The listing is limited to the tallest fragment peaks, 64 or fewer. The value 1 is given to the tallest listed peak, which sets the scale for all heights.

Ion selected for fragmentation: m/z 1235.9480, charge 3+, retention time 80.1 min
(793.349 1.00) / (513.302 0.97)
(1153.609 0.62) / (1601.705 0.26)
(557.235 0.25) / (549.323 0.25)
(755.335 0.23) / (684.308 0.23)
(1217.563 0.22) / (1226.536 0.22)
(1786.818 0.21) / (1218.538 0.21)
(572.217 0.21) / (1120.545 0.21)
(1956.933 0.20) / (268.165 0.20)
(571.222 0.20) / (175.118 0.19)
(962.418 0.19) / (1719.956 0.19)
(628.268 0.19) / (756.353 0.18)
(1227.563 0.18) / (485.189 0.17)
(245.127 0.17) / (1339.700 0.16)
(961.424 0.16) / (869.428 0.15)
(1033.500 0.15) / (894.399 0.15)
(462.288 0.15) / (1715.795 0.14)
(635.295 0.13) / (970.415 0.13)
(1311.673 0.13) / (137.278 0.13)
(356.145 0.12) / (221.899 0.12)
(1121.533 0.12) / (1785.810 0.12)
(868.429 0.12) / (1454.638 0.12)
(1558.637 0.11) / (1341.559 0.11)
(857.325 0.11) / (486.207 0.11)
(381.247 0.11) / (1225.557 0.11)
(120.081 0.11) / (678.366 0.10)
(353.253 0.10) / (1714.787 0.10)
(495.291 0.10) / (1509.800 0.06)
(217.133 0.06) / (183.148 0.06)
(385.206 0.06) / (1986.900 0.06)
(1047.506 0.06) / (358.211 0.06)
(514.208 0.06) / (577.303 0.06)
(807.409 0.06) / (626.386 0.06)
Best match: EKNEAENLEENEEPFIAPLGLSVPSDVELPPTAK 60%
Neutral mass: 3704.822 Da
Assigned peaks:
120.08,imm F
268.17,int PLG
356.15,int EEP
358.21,int PFI
381.25,int PLGL
495.29,y5-H2O
513.30,y5
577.30,y11²⁺
626.39,y6
1153.61,y11
1227.56,b22²⁺
1339.70,y13
1509.80,y15
1558.64,b13
1719.96,y17
1986.90,b17

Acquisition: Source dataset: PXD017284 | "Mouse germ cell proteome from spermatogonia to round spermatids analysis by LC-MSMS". The origin of the sample is Mus musculus. Conditions of this sample: material: male germ cells; time: round spermatids; fraction: fraction 1. The peptides result from digestion with trypsin. The instrument in this experiment was Q Exactive HF; ions were fragmented by HCD.